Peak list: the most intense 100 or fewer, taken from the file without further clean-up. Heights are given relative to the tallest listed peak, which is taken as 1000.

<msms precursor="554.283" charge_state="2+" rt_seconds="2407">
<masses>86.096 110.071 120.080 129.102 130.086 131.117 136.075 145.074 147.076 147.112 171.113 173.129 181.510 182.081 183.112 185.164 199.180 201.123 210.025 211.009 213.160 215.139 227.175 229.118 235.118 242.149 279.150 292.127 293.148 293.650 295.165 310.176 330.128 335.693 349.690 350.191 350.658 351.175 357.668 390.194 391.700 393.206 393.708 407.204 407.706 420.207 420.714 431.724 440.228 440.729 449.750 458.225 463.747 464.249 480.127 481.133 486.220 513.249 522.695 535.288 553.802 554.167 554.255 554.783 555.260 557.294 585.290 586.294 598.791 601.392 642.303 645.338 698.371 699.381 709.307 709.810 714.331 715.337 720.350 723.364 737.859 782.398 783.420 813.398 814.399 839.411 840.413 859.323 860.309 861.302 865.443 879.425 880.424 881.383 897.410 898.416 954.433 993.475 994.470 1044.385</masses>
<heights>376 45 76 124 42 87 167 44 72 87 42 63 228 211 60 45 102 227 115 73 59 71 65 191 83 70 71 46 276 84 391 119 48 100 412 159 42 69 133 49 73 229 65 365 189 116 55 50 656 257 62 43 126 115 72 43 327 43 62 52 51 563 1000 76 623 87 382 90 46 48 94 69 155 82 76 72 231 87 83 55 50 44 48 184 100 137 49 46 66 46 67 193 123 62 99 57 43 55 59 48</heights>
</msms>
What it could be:
1. LDPHNHVLY, 0.99
Modified residues: none; Monoisotopic mass: 1106.5509 Da; Intensity explained: 40%; Cleavages seen: 7 of 8; Precursor neutral mass: 1106.551 Da
Peak identities: 86.096 = Imm-L/I, 110.071 = Imm-H, 136.075 = Imm-Y, 182.081 = y1, 201.123 = a2, 229.118 = b2, 295.165 = y2, 351.175 = internal NHV, 357.668 = b6^2+, 391.700 = y6^2+, 407.204 = b7^2+, 407.706 = b7^2+ isotope, 440.228 = y7^2+, 440.729 = y7^2+ isotope, 463.747 = b8^2+, 464.249 = b8^2+ isotope, 486.220 = internal PHNH, 585.290 = internal PHNHV, 586.294 = internal PHNHV isotope, 645.338 = y5, 698.371 = internal PHNHVL, 699.381 = internal PHNHVL isotope, 714.331 = b6, 715.337 = b6 isotope, 782.398 = y6, 813.398 = b7, 814.399 = b7 isotope, 994.470 = y8

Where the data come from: Derived from Homo sapiens. Experimental condition: strain: HEK293T; material: cells; genotype: overexpression of FLAG-tagged LARS; extract: anti-FLAG affinity purification, in-gel digest of LARS band. The peptides come from proteins digested with trypsin. Note that the instrument was Orbitrap Eclipse.